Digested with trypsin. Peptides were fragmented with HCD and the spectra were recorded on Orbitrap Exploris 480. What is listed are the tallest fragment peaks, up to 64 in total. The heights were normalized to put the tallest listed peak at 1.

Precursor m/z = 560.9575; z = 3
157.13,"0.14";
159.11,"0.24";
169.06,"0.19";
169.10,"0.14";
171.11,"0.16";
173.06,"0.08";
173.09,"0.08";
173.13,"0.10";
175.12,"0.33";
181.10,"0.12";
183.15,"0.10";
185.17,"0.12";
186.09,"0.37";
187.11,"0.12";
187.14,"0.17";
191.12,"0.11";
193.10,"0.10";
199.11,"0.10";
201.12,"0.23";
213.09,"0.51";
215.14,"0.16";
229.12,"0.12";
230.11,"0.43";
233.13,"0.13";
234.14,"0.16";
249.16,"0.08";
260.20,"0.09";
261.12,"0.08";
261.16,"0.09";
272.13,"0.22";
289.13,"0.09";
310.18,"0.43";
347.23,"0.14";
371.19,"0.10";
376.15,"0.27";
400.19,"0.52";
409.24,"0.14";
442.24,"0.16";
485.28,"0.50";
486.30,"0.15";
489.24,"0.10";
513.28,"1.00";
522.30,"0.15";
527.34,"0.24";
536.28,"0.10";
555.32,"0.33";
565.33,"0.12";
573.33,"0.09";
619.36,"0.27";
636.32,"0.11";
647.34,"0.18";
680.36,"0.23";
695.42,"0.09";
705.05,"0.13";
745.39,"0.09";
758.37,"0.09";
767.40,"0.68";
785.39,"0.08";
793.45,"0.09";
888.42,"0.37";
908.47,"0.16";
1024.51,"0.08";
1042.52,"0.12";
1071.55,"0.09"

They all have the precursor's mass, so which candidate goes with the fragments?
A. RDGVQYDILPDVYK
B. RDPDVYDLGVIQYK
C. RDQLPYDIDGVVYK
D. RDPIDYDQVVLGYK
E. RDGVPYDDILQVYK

Candidate C. b and y ions matched: 2 for A, 1 for B, 11 for C, 1 for D and 2 for E.

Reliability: 99%
Peak annotations: 310.18 y_2; 409.24 y_3; 565.33 y_5; 680.36 y_6; 793.45 y_7; 908.47 y_8; 1071.55 y_9; 536.28 y_9^2; 400.19 b_3; 513.28 b_4; 888.42 b_7; 485.28 a_4; 371.19 int. DGVV; 376.15 int. PYD